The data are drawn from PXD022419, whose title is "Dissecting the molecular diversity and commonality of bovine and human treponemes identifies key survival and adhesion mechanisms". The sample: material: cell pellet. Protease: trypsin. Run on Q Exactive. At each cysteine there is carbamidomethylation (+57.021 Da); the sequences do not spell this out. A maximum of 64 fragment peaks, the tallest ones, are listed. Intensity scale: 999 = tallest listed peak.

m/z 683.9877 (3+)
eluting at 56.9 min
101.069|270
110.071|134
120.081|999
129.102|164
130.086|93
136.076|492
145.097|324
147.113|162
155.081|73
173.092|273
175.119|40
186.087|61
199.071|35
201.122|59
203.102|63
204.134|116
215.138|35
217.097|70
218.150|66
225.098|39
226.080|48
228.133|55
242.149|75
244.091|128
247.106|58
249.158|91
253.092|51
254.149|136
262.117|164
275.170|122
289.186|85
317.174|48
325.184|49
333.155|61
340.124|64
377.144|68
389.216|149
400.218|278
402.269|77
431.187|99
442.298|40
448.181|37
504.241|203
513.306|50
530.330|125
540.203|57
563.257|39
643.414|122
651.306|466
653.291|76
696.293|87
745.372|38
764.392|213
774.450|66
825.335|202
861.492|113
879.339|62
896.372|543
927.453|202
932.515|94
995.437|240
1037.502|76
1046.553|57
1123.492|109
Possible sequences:
  NELSHDEAVQYIFDNAGK (99%)
PTMs: none
Elemental formula: C89H132N24O32
Precursor mass error: -1.3 ppm
Intensity explained: 62%
Backbone bonds with an ion: 13 of 17
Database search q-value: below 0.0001
From protein: HD-GYP domain-containing protein (HMPREF9195_00153, A0AA87NPG3)
Precursor neutral mass: 2048.941 Da
Order not fixed by the main ion series: N1-E2, L3-D6
Peak labels:
H immonium 110.071
F immonium 120.081
y1-H2O 129.102
y1-NH3 130.086
Y immonium 136.076
y1 147.113
int(NA) 186.087
int(LS) 201.122
y2 204.134
int(SH) 225.098
b2-H2O 226.080
int(VQ) 228.133
b2 244.091
int(HD) 253.092
y3 275.170
int(SHD) 340.124
int(FDN) 377.144
y4 389.216
int(FDNA) 448.181
y5 504.241
b5-H2O 563.257
y6 651.306
b6 696.293
y7 764.392
b7 825.335
b8-NH3 879.339
b8 896.372
y8 927.453
b9 995.437
y9-H2O 1037.502
b10 1123.492
Likely also present: TAFNASMIQLAAK (2+, m/z 683.36): b2 173.092, y2 218.150, y3 289.186, y4 402.269, y5 530.330, y6 643.414, y7 774.450, y9 932.515